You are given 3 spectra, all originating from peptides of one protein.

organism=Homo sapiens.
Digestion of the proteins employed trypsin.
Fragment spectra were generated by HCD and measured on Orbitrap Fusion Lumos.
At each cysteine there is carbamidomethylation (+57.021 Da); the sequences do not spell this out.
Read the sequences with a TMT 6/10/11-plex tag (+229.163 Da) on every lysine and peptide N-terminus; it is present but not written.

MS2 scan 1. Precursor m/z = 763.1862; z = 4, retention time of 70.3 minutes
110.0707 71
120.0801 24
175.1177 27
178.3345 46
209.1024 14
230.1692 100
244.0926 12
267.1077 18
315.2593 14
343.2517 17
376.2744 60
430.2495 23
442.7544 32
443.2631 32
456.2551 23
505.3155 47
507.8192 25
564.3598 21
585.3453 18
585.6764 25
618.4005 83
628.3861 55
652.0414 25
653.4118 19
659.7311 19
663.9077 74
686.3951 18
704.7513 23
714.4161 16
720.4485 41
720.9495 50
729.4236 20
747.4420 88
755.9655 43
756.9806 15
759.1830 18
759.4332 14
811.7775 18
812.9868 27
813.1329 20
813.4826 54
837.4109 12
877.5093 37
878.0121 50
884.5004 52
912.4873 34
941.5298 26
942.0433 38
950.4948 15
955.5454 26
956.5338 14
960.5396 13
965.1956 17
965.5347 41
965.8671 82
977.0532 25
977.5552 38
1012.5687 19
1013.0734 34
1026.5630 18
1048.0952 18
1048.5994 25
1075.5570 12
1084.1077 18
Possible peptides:
* AEVQKLQALANEQAAAAHELEK (prob. 99%)
Annotation:
376.2744: y1
505.3155: y2
618.4005: y3
747.4420: y4
884.5004: y5
442.7544: y5++
955.5454: y6
1026.5630: y7
430.2495: b2
507.8192: b5++
564.3598: b6++
628.3861: b7++
663.9077: b8++
720.4485: b9++
755.9655: b10++
812.9868: b11++
877.5093: b12++
941.5298: b13++
977.0532: b14++
1012.5687: b15++
1048.0952: b16++
729.4236: y4-H2O
209.1024: int AH
244.0926: int NE
267.1077: int HE
110.0707: immonium H
230.1692: tag ion
720.9495: b9++ isotope
813.4826: b11++ isotope
878.0121: b12++ isotope
977.5552: b14++ isotope
1013.0734: b15++ isotope
1048.5994: b16++ isotope

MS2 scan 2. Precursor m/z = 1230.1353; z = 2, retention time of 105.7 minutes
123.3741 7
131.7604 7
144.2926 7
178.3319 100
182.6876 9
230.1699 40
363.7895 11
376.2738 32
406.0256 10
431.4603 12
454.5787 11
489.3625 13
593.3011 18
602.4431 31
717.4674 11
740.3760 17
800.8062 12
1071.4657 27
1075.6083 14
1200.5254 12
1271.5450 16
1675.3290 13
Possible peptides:
* TMMFSEDEALCVVDLLK (prob. 99%)
Annotation:
376.2738: y1
489.3625: y2
602.4431: y3
717.4674: y4
593.3011: b3
740.3760: b4
1071.4657: b7
1200.5254: b8
1271.5450: b9
230.1699: tag ion

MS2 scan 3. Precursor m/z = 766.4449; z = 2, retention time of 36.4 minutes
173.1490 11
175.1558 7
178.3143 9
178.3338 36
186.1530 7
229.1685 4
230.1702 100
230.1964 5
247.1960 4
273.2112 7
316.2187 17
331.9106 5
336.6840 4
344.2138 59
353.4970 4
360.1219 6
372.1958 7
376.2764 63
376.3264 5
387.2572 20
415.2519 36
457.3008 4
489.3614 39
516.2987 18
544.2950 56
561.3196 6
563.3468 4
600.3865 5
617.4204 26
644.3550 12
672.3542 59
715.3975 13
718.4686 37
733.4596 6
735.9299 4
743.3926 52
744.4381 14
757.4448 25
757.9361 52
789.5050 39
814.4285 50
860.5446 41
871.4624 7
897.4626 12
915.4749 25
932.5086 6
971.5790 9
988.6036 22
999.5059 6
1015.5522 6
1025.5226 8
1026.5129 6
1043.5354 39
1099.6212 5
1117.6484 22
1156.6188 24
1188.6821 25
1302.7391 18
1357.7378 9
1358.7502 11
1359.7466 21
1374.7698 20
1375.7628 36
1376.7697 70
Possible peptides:
* NAEQAATQLK (prob. 99%)
Annotation:
376.2764: y1
489.3614: y2
617.4204: y3
718.4686: y4
789.5050: y5
860.5446: y6
988.6036: y7
1117.6484: y8
1188.6821: y9
344.2138: b1
415.2519: b2
544.2950: b3
672.3542: b4
743.3926: b5
814.4285: b6
915.4749: b7
1043.5354: b8
1156.6188: b9
971.5790: y7-NH3
897.4626: b7-H2O
1025.5226: b8-H2O
1026.5129: b8-NH3
316.2187: a1
387.2572: a2
516.2987: a3
644.3550: a4
715.3975: a5
757.4448: parent-H2O++
757.9361: parent-NH3++
230.1702: tag ion

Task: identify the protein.
Kinectin (KTN1, Q86UP2).

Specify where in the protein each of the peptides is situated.
TMMFSEDEALCVVDLLK (293-309), NAEQAATQLK (478-487), AEVQKLQALANEQAAAAHELEK (649-670).

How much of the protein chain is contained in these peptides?
49 of 1357 residues, which is 4%.